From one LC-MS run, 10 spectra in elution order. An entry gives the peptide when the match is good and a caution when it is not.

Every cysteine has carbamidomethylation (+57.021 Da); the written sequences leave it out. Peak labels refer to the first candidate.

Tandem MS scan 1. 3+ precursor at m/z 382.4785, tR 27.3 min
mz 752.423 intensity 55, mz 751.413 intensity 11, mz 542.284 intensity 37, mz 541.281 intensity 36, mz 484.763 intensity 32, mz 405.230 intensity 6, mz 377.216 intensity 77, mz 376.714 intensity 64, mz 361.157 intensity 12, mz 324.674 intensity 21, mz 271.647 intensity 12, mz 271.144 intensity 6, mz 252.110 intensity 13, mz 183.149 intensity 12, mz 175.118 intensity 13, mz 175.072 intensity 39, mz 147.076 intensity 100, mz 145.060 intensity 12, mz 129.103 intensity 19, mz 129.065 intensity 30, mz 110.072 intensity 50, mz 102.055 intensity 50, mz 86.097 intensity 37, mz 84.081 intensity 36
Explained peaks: nothing assigned
First choice: none found

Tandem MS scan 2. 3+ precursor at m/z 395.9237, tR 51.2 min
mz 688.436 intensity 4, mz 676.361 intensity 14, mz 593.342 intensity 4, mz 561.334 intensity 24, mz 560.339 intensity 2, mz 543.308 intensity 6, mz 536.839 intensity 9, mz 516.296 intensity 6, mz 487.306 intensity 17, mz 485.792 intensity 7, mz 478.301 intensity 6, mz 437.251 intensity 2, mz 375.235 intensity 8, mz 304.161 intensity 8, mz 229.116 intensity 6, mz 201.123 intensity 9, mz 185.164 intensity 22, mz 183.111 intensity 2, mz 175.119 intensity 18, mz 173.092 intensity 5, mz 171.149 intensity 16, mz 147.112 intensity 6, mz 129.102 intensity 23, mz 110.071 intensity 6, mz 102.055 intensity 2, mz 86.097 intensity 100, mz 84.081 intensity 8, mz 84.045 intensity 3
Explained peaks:
m/z 86.097: imm. L/I
m/z 129.102: y1-H2O+
m/z 185.164: a2+
m/z 487.306: y9++
m/z 536.839: y10++
m/z 84.081: imm. K-NH3
m/z 478.301: y9-H2O++
m/z 543.308: y5-NH3+
m/z 147.112: y1+
m/z 173.092: AT internal
m/z 688.436: y6+
m/z 560.339: y5+
First choice: IVATIKDGKLK
Assignment confidence: 0.90
Other contenders: nothing close
Mods: none
Organism: Pseudomonas putida
Order not shown by the fragments: A3-I5, D7-L10

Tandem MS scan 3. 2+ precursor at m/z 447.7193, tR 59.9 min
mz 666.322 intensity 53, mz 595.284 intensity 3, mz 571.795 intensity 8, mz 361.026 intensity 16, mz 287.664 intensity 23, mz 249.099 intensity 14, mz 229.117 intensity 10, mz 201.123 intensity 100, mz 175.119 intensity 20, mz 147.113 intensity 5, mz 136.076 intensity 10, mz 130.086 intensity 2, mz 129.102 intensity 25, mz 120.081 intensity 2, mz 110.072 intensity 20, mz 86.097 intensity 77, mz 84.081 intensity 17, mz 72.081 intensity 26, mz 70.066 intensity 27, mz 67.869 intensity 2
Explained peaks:
m/z 201.123: a2+
m/z 86.097: imm. L/I
m/z 666.322: y5+
m/z 175.119: y1+
m/z 229.117: b2+
m/z 136.076: imm. Y
m/z 595.284: y4+
First choice: DIAEQYR
Assignment confidence: 0.45
Other contenders: something unlisted (0.55)

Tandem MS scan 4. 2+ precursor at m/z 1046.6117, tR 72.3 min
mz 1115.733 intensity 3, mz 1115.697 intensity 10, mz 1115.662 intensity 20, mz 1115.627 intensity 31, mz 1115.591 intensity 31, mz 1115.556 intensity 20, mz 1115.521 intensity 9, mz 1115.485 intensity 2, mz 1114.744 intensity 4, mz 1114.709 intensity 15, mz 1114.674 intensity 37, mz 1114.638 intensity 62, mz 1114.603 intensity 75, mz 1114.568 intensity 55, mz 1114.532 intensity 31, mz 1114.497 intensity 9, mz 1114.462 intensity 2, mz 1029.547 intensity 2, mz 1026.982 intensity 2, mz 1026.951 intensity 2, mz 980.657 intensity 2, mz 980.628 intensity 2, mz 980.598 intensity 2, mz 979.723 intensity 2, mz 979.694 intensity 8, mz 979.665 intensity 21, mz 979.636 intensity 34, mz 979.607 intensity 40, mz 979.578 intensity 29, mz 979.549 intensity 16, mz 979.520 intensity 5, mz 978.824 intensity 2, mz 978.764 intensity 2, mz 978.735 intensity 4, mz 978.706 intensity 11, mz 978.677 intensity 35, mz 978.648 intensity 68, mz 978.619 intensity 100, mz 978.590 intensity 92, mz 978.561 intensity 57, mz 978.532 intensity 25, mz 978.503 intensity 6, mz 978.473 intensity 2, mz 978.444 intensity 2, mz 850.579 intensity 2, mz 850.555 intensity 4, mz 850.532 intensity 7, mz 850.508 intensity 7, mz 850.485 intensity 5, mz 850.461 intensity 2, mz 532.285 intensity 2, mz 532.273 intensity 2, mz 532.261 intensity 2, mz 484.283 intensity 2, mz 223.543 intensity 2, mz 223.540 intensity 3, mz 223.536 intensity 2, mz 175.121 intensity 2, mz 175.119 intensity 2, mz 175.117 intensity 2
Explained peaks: nothing assigned
First choice: no confident match

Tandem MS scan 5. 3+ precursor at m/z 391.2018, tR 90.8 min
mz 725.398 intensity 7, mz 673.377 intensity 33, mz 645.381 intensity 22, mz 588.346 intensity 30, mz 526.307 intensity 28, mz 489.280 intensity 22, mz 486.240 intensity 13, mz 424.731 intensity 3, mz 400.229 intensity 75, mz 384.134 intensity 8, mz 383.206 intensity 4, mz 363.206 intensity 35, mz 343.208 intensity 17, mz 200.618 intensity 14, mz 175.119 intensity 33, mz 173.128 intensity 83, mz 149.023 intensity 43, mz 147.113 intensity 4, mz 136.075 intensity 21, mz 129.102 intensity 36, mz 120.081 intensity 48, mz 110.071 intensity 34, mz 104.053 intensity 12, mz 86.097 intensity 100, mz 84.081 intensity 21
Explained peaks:
m/z 86.097: imm. L/I
m/z 173.128: a2+
m/z 363.206: y6++
m/z 110.071: imm. H
m/z 175.119: y1+
m/z 588.346: y5+
m/z 489.280: y4+
m/z 486.240: y8++
m/z 104.053: imm. M
m/z 384.134: DMH internal
First choice: SLDMHVSNLR
Assignment confidence: 0.95
Other contenders: nothing close
Mods: none
Organism: Pseudomonas putida
Order not shown by the fragments: S1-L2, D3-M4, S7-L9

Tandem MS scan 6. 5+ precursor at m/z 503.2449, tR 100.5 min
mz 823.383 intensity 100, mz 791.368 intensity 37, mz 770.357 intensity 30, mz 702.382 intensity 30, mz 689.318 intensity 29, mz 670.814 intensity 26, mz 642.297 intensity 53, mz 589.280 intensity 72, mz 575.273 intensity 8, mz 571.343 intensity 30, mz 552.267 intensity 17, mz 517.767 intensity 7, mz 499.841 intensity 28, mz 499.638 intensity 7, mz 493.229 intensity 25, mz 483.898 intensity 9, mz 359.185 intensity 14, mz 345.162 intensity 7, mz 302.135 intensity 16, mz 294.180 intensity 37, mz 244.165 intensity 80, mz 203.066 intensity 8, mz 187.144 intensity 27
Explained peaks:
m/z 589.280: b11++
m/z 642.297: b6+
m/z 294.180: y2+
m/z 770.357: b7+
m/z 689.318: y5+
m/z 499.841: p-NH3^5 iso1
m/z 670.814: b12++
m/z 493.229: b13+++
m/z 552.267: y4+
m/z 359.185: b3+
m/z 575.273: b15+++
m/z 345.162: y5++
m/z 499.638: p-NH3^5
m/z 517.767: y8++
First choice: AMRPGEQHGVNYHFVVHEEFK isolated at M+1
Assignment confidence: 0.90
Other contenders: nothing close
Mods: none
Order not shown by the fragments: A1-R3, P4-E6, H8-N11, F14-V15, F20-K21

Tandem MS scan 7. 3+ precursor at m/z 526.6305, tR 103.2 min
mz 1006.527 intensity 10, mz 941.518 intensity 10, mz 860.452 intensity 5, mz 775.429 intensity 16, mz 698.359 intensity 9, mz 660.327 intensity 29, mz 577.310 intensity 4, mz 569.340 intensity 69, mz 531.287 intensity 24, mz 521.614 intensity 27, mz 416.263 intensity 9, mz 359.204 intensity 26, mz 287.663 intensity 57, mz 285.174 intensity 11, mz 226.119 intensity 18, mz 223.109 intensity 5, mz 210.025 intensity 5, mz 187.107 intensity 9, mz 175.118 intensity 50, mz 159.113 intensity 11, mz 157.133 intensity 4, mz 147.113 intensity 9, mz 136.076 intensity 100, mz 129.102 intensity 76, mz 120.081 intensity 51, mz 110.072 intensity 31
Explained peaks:
m/z 569.340: y5+
m/z 120.081: imm. F
m/z 175.118: y1+
m/z 359.204: y3+
m/z 226.119: PGA internal
m/z 159.113: a2+
m/z 285.174: y5++
m/z 941.518: y9+
m/z 187.107: b2+
First choice: VSPKPQPGAFPLPSR
Assignment confidence: 0.80
Other contenders: something unlisted (0.20)
Another precursor seems to contribute: YSTAHGVSIEDLQR, charge 3, m/z 525.93; its peaks: y3+ 416.263, y4+ 531.287, y5+ 660.327, y7+ 860.452

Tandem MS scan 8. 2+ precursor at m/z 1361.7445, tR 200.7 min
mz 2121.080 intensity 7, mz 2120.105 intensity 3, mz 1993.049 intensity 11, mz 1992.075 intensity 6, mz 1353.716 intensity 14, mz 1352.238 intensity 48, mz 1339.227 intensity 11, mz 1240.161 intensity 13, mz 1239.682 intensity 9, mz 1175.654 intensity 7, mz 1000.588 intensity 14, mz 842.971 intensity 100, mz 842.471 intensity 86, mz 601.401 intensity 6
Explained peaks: nothing assigned
First choice: unknown

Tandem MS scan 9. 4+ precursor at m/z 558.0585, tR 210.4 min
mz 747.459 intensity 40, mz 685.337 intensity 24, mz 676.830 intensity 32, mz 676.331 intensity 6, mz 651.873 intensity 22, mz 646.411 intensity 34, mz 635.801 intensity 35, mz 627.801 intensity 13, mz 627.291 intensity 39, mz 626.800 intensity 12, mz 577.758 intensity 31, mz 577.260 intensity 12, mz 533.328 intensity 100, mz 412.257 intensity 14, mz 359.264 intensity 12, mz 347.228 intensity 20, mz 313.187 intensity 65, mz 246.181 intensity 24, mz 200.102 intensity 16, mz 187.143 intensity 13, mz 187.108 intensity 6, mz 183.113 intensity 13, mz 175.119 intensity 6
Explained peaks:
m/z 533.328: y5+
m/z 747.459: y7+
m/z 627.291: b11-NH3++
m/z 635.801: b11++
m/z 646.411: y6+
m/z 676.830: b12-NH3++
m/z 577.758: b10-NH3++
m/z 246.181: y2+
m/z 685.337: b12++
m/z 347.228: y3+
m/z 577.260: b10-H2O++
m/z 626.800: b11-H2O++
m/z 676.331: b12-H2O++
m/z 187.108: SV internal
First choice: QKSLEGDFHEVVLTLSVTVK
Assignment confidence: 0.90
Other contenders: nothing close
Mods: none
Organism: Pseudomonas putida
Order not shown by the fragments: Q1-V11, S16-V17, V19-K20

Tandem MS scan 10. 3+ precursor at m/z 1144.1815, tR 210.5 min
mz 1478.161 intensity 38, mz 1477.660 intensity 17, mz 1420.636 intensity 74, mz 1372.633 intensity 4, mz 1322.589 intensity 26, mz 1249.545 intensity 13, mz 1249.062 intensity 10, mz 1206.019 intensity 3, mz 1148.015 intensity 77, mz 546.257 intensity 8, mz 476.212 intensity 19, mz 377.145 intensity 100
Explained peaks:
m/z 377.145: b3+
m/z 1148.015: y20++
m/z 1420.636: y25++
m/z 1478.161: y26++
m/z 1322.589: y23++
m/z 476.212: b4+
m/z 1249.062: y22++
m/z 546.257: PVFSD internal
First choice: NDFVDPVFSDPTWGVSDQDMFDRGNEELAK
Assignment confidence: 0.35
Other contenders: NDFVNPVFSDPTWGVSDQDMFDRGNEELAK isolated at M+1 (0.25); something unlisted (0.40)

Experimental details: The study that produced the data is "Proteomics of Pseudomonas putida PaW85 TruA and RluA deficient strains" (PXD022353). The sample is from Pseudomonas putida KT2440. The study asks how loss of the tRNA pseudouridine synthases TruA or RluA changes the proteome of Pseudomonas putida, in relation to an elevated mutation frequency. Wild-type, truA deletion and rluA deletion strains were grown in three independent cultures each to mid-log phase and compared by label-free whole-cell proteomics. Sample conditions: strain: PaW85 (KT2440 isogenic); material: whole cells; genotype: rluA deletion; medium: M9 glucose + casamino acids; time: mid-log phase. The sample was digested using trypsin. Source instrument: LTQ Orbitrap XL.